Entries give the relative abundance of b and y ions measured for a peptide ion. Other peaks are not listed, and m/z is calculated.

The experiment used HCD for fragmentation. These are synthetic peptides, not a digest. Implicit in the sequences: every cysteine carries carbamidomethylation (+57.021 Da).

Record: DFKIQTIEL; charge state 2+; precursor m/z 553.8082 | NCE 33
- peak 132.102 I=100 [y(1)]
- peak 261.145 I=20 [y(2)]
- peak 263.103 I=43 [b(2)]
- peak 316.674 I=4 [b(5)(2+)]
- peak 367.198 I=9 [b(6)(2+)]
- peak 374.229 I=2 [y(3)]
- peak 391.198 I=13 [b(3)]
- peak 504.282 I=39 [b(4)]
- peak 632.340 I=30 [b(5)]
- peak 733.388 I=61 [b(6)]
- peak 844.514 I=17 [y(7)]
- peak 846.472 I=20 [b(7)]
- peak 975.515 I=11 [b(8)]

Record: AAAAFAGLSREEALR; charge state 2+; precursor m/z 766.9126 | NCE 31
- peak 143.081 I=15 [b(2)]
- peak 175.119 I=100 [y(1)]
- peak 214.119 I=44 [b(3)]
- peak 285.156 I=39 [b(4)]
- peak 288.203 I=6 [y(2)]
- peak 359.240 I=50 [y(3)]
- peak 432.224 I=22 [b(5)]
- peak 488.283 I=30 [y(4)]
- peak 503.261 I=11 [b(6)]
- peak 515.786 I=7 [y(9)(2+)]
- peak 523.275 I=2 [b(11)(2+)]
- peak 551.304 I=7 [y(10)(2+)]
- peak 560.283 I=7 [b(7)]
- peak 587.796 I=4 [b(12)(2+)]
- peak 617.325 I=12 [y(5)]
- peak 623.315 I=4 [b(13)(2+)]
- peak 624.838 I=9 [y(11)(2+)]
- peak 660.357 I=10 [y(12)(2+)]
- peak 673.367 I=3 [b(8)]
- peak 695.875 I=7 [y(13)(2+)]
- peak 731.394 I=5 [y(14)(2+)]
- peak 860.458 I=4 [y(7)]
- peak 916.500 I=7 [b(10)]
- peak 1030.564 I=9 [y(9)]
- peak 1045.542 I=14 [b(11)]
- peak 1101.601 I=4 [y(10)]
- peak 1174.585 I=31 [b(12)]
- peak 1245.622 I=10 [b(13)]
- peak 1358.706 I=36 [b(14)]

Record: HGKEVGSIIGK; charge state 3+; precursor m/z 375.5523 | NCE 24
- peak 147.113 I=40 [y(1)]
- peak 162.095 I=2 [b(3)(2+)]
- peak 195.088 I=11 [b(2)]
- peak 204.134 I=77 [y(2)]
- peak 215.655 I=5 [y(4)(2+)]
- peak 226.616 I=21 [b(4)(2+)]
- peak 259.171 I=4 [y(5)(2+)]
- peak 276.150 I=81 [b(5)(2+)]
- peak 287.682 I=4 [y(6)(2+)]
- peak 304.661 I=16 [b(6)(2+)]
- peak 317.218 I=74 [y(3)]
- peak 323.183 I=16 [b(3)]
- peak 337.216 I=7 [y(7)(2+)]
- peak 348.177 I=19 [b(7)(2+)]
- peak 404.719 I=53 [b(8)(2+)]
- peak 430.302 I=28 [y(4)]
- peak 452.225 I=21 [b(4)]
- peak 461.261 I=14 [b(9)(2+)]
- peak 489.772 I=9 [b(10)(2+)]
- peak 494.295 I=28 [y(10)(2+)]
- peak 517.334 I=32 [y(5)]
- peak 551.294 I=9 [b(5)]
- peak 574.356 I=100 [y(6)]
- peak 608.315 I=7 [b(6)]
- peak 673.424 I=11 [y(7)]
- peak 695.347 I=11 [b(7)]
- peak 802.467 I=4 [y(8)]
- peak 808.431 I=16 [b(8)]

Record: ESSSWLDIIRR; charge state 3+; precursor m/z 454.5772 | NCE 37
- peak 175.119 I=54 [y(1)]
- peak 217.082 I=3 [b(2)]
- peak 222.656 I=3 [y(3)(2+)]
- peak 279.198 I=98 [y(4)(2+)]
- peak 331.220 I=5 [y(2)]
- peak 336.711 I=33 [y(5)(2+)]
- peak 393.253 I=100 [y(6)(2+)]
- peak 444.304 I=8 [y(3)]
- peak 486.293 I=82 [y(7)(2+)]
- peak 529.809 I=64 [y(8)(2+)]
- peak 557.388 I=13 [y(4)]
- peak 573.325 I=43 [y(9)(2+)]
- peak 616.841 I=16 [y(10)(2+)]
- peak 672.415 I=17 [y(5)]
- peak 785.499 I=9 [y(6)]

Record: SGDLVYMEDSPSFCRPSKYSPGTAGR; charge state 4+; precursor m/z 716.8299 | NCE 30
- peak 145.061 I=8 [b(2)]
- peak 175.119 I=6 [y(1)]
- peak 260.088 I=100 [b(3)]
- peak 279.653 I=7 [y(6)(2+)]
- peak 323.169 I=1 [y(7)(2+)]
- peak 373.172 I=57 [b(4)]
- peak 426.230 I=7 [y(12)(3+)]
- peak 461.247 I=4 [y(5)]
- peak 472.240 I=28 [b(5)]
- peak 558.299 I=19 [y(6)]
- peak 560.791 I=2 [y(11)(2+)]
- peak 589.958 I=21 [y(16)(3+)]
- peak 618.969 I=13 [y(17)(3+)]
- peak 635.304 I=8 [b(6)]
- peak 638.841 I=5 [y(12)(2+)]
- peak 645.331 I=11 [y(7)]
- peak 657.311 I=8 [y(18)(3+)]
- peak 700.325 I=19 [y(19)(3+)]
- peak 718.857 I=7 [y(13)(2+)]
- peak 744.005 I=23 [y(20)(3+)]
- peak 792.391 I=9 [y(14)(2+)]
- peak 798.360 I=31 [y(21)(3+)]
- peak 808.395 I=8 [y(8)]
- peak 831.383 I=5 [y(22)(3+)]
- peak 835.907 I=14 [y(15)(2+)]
- peak 884.433 I=74 [y(16)(2+)]
- peak 927.949 I=43 [y(17)(2+)]
- peak 936.490 I=3 [y(9)]
- peak 985.463 I=37 [y(18)(2+)]
- peak 1049.984 I=46 [y(19)(2+)]
- peak 1115.504 I=21 [y(20)(2+)]
- peak 1197.036 I=2 [y(21)(2+)]

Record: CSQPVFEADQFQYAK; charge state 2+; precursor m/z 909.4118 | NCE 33
- peak 147.113 I=12 [y(1)]
- peak 218.150 I=12 [y(2)]
- peak 248.070 I=28 [b(2)]
- peak 376.129 I=66 [b(3)]
- peak 381.213 I=19 [y(3)]
- peak 473.181 I=3 [b(4)]
- peak 509.272 I=16 [y(4)]
- peak 572.250 I=8 [b(5)]
- peak 623.791 I=2 [y(10)(2+)]
- peak 656.340 I=22 [y(5)]
- peak 719.318 I=6 [b(6)]
- peak 721.851 I=13 [y(12)(2+)]
- peak 784.399 I=23 [y(6)]
- peak 848.361 I=4 [b(7)]
- peak 899.426 I=21 [y(7)]
- peak 970.463 I=39 [y(8)]
- peak 1099.505 I=31 [y(9)]
- peak 1246.574 I=54 [y(10)]
- peak 1345.642 I=11 [y(11)]
- peak 1442.695 I=100 [y(12)]

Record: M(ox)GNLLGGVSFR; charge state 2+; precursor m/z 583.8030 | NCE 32
- peak 175.119 I=5 [y(1)]
- peak 205.064 I=34 [b(2)]
- peak 319.107 I=30 [b(3)]
- peak 322.187 I=3 [y(2)]
- peak 409.219 I=10 [y(3)]
- peak 432.191 I=20 [b(4)]
- peak 508.288 I=3 [y(4)]
- peak 545.275 I=3 [b(5)]
- peak 565.309 I=12 [y(5)]
- peak 622.331 I=100 [y(6)]
- peak 735.415 I=59 [y(7)]
- peak 848.499 I=23 [y(8)]
- peak 962.542 I=8 [y(9)]
- peak 1019.563 I=6 [y(10)]

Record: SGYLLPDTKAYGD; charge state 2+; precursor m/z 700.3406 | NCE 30
- peak 134.045 I=2 [y(1)]
- peak 145.061 I=1 [b(2)]
- peak 191.066 I=4 [y(2)]
- peak 308.124 I=100 [b(3)]
- peak 354.130 I=2 [y(3)]
- peak 421.208 I=50 [b(4)]
- peak 433.698 I=10 [y(8)(2+)]
- peak 534.292 I=12 [b(5)]
- peak 553.262 I=5 [y(5)]
- peak 654.309 I=14 [y(6)]
- peak 769.336 I=4 [y(7)]
- peak 866.389 I=85 [y(8)]
- peak 979.473 I=14 [y(9)]
- peak 1046.552 I=3 [b(10)]
- peak 1092.557 I=3 [y(10)]

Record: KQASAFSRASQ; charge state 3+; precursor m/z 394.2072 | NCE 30
- peak 147.076 I=73 [y(1)]
- peak 257.161 I=14 [b(2)]
- peak 328.198 I=14 [b(3)]
- peak 415.230 I=20 [b(4)]
- peak 438.738 I=10 [b(8)(2+)]
- peak 461.247 I=16 [y(4)]
- peak 486.267 I=70 [b(5)]
- peak 517.773 I=26 [b(10)(2+)]
- peak 548.279 I=100 [y(5)]
- peak 695.347 I=17 [y(6)]
- peak 766.384 I=9 [y(7)]

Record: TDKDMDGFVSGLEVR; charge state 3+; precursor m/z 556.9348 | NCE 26
- peak 175.119 I=3 [y(1)]
- peak 217.082 I=2 [b(2)]
- peak 258.661 I=2 [y(4)(2+)]
- peak 274.187 I=7 [y(2)]
- peak 330.687 I=8 [y(6)(2+)]
- peak 380.222 I=5 [y(7)(2+)]
- peak 382.150 I=1 [b(7)(2+)]
- peak 403.230 I=11 [y(3)]
- peak 455.684 I=7 [b(8)(2+)]
- peak 460.204 I=2 [b(4)]
- peak 505.218 I=2 [b(9)(2+)]
- peak 516.314 I=10 [y(4)]
- peak 548.734 I=4 [b(10)(2+)]
- peak 573.336 I=39 [y(5)]
- peak 591.244 I=2 [b(5)]
- peak 660.367 I=100 [y(6)]
- peak 706.271 I=4 [b(6)]
- peak 726.861 I=2 [y(13)(2+)]
- peak 759.436 I=16 [y(7)]
- peak 763.293 I=13 [b(7)]
- peak 910.361 I=43 [b(8)]
- peak 1009.430 I=5 [b(9)]
- peak 1153.483 I=1 [b(11)]

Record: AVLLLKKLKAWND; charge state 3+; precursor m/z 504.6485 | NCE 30
- peak 134.045 I=32 [y(1)]
- peak 171.113 I=33 [b(2)]
- peak 248.088 I=6 [y(2)]
- peak 284.197 I=10 [b(3)]
- peak 501.790 I=6 [y(8)(2+)]
- peak 558.332 I=15 [y(9)(2+)]
- peak 614.874 I=27 [y(10)(2+)]
- peak 632.929 I=3 [b(11)(2+)]
- peak 633.299 I=6 [y(5)]
- peak 671.416 I=100 [y(11)(2+)]
- peak 689.950 I=6 [b(12)(2+)]
- peak 720.951 I=11 [y(12)(2+)]
- peak 746.383 I=5 [y(6)]
- peak 874.478 I=8 [y(7)]
- peak 1002.573 I=4 [y(8)]
- peak 1115.657 I=4 [y(9)]